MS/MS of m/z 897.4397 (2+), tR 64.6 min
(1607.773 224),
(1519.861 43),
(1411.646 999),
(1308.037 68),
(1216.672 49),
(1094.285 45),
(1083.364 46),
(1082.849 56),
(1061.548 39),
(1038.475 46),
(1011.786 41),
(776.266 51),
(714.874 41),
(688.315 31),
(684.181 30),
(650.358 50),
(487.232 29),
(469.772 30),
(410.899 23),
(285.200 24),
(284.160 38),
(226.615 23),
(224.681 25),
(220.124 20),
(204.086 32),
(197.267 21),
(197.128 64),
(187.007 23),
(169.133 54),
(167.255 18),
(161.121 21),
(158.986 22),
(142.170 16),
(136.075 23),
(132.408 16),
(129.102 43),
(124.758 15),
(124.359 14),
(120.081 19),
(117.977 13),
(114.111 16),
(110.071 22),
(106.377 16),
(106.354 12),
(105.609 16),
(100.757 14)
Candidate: SVPVPEFADSDPANIVH
Confidence: probable, 90%
Close rivals: none close
Elemental formula: C80H120N20O27; Calculated monoisotopic mass: 1792.8632 Da; Explained intensity: 59%; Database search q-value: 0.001; Source protein: Integral membrane protein 2B (ITM2B, Q3T0P7); Organism: Bos taurus; Stretches of unproven order: S1-V2, P5-F7, A8-D11, P12-H17
Peak annotations: y(6) = 650.358; y(10) = 1038.475; y(13) = 1411.646; y(15) = 1607.773; b(3) = 284.160; int(VP-CO) = 169.133; int(VP) = 197.128; imm H = 110.071; imm F = 120.081

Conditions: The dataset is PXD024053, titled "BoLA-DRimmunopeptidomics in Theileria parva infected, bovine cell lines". The sample originates from Bos taurus. These are peptides measured without any protease digest.